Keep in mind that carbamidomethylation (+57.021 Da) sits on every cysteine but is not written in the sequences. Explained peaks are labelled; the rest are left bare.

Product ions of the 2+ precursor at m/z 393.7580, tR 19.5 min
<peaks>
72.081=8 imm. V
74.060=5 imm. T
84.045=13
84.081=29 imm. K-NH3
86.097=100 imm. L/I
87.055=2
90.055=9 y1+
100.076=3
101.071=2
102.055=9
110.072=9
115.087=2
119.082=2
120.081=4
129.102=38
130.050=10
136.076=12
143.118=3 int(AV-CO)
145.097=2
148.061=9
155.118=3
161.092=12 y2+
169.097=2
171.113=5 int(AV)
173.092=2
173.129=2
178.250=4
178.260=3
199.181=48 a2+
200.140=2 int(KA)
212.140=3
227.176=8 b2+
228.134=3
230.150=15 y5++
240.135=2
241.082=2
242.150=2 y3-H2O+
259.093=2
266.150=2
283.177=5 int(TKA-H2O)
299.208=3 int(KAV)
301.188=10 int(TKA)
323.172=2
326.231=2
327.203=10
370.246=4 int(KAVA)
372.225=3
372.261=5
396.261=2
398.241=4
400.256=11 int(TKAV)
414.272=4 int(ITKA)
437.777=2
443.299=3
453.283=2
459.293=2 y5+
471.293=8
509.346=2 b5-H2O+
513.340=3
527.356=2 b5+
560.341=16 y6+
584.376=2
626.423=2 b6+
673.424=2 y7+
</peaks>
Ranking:
1. LITKAVAA 99%
Calculated mass: 785.5011 Da; Precursor mass error: +0.5 ppm; Matched intensity: 62%; Backbone bonds with an ion: 6 of 7; Measured neutral mass: 785.501 Da

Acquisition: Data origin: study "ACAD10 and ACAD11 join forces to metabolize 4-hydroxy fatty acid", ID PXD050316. The origin of the sample is Homo sapiens. Sample conditions: material: cell lysate affinity pull-down; extract: anti-HA pull-down. Digestion of the proteins employed Glu-C. Spectra were acquired by HCD fragmentation; the instrument was Orbitrap Fusion Lumos.